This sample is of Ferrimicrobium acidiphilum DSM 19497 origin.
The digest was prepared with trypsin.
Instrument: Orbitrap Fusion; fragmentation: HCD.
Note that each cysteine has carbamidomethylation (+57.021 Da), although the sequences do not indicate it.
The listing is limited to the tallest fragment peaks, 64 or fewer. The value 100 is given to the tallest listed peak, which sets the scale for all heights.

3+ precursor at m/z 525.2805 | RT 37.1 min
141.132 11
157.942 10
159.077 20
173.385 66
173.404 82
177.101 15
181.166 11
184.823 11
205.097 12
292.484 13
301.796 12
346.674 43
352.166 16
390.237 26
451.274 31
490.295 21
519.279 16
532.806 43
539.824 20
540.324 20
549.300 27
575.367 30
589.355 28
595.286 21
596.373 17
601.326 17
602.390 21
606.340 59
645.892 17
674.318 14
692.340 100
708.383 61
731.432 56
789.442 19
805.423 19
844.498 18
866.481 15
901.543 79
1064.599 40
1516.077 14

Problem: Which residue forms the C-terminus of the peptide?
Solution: Lysine, K.

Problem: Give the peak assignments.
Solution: 390.237 (y3 +KDK) | 602.390 (y5 +LV) | 731.432 (y6 +E) | 901.543 (y8 +GI) | 451.274 (y8^2) | 1064.599 (y9 +Y) | 532.806 (y9^2) | 606.340 (y10^2 +F) | 708.383 (y12^2 +GF) | 159.077 (b2 +GT) | 519.279 (p-18^3) | 177.101 (internal GF-28) | 205.097 (internal GF) | 352.166 (internal GFF)

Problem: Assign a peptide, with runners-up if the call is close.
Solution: {"GTGFFYGIELVKDK": "very high"}